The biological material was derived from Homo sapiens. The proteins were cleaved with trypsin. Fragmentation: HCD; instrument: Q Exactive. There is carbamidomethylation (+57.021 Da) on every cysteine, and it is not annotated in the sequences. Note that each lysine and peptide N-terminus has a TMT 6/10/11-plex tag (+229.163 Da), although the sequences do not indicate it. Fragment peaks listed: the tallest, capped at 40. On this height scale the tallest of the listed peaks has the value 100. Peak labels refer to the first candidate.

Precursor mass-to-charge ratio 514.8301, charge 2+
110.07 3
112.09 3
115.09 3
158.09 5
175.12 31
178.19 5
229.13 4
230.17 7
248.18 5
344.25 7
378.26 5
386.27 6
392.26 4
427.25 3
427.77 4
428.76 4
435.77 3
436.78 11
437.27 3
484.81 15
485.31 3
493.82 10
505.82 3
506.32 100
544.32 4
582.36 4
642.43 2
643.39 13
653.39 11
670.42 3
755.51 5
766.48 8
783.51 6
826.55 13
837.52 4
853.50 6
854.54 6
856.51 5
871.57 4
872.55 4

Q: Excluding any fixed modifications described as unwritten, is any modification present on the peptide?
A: None to report.

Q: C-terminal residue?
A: Arginine (R).

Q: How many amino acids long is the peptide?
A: Residue count: 8.

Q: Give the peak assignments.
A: 112.09 -> imm(R-NH3), 158.09 -> y1-NH3, 175.12 -> y1, 229.13 -> y2-NH3, 230.17 -> whole tag, 386.27 -> b1, 392.26 -> b6^2, 427.77 -> b7^2, 505.82 -> precursor-H2O^2, 506.32 -> precursor-NH3^2, 544.32 -> y6, 582.36 -> b4-NH3, 642.43 -> a5, 643.39 -> y7, 653.39 -> b5-NH3, 670.42 -> b5, 755.51 -> a6, 766.48 -> b6-NH3, 783.51 -> b6, 826.55 -> a7, 837.52 -> b7-NH3, 854.54 -> b7

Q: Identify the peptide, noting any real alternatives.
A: RVGGALAR
Assignment confidence: good, 90%
Not ruled out: RVANIAR [speculative, 5%]
Different peptides fit this precursor.

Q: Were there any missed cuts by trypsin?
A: The chain stayed uncut after R1, which makes 1.

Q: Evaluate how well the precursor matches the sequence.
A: The expected m/z is 514.8300, making the error +0.3 ppm.

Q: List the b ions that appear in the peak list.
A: b1, b5, b6 and b7.

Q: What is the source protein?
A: Laminin subunit alpha-4 (LAMA4, Q16363), residues 697 to 704.